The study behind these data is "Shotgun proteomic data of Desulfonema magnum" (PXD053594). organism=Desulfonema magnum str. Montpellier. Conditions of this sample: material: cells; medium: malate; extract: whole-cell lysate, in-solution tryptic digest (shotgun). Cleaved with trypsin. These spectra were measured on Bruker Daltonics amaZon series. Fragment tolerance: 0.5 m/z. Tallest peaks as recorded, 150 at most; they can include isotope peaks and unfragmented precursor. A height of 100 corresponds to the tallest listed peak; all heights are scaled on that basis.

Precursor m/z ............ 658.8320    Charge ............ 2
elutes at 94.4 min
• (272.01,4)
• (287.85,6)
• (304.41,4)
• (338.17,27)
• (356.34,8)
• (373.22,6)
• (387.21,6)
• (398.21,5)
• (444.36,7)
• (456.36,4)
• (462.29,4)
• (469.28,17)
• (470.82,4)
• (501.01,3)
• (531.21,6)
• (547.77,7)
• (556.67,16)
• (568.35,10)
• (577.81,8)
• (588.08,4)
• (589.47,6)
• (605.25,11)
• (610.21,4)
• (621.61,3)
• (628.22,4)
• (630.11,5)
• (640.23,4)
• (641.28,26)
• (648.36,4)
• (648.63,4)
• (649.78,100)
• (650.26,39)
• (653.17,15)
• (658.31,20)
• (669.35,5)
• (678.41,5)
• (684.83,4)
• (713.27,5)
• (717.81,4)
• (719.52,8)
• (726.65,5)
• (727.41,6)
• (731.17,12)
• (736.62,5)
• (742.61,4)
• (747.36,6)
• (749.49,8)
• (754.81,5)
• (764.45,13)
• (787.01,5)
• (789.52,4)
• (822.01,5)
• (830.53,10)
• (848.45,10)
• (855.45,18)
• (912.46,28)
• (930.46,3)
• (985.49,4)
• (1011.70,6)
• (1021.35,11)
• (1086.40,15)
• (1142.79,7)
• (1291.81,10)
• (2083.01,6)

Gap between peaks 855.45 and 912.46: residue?
The match is glycine (G): gap 57.01, residue mass 57.02.

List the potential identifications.
GFTVGGETVMYR
ID confidence: 0.99

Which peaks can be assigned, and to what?
y2 338.17
b4-H2O 387.21
b5-H2O 444.36
b5 462.29
y3 469.28
y10-H2O²⁺ 547.77
y10²⁺ 556.67
y4 568.35
b7 648.36
p-H2O²⁺ 649.78
y5 669.35
b8 749.49
b9-H2O 830.53
b9 848.45
y7 855.45
y8 912.46

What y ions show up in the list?
y2, y3, y4, y5, y7, y8 and y10.

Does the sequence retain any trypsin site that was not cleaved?
Count: 0.

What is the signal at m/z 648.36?
m/z 648.36 corresponds to b7, i.e. the first 7 residues (GFTVGGE), charge 1+.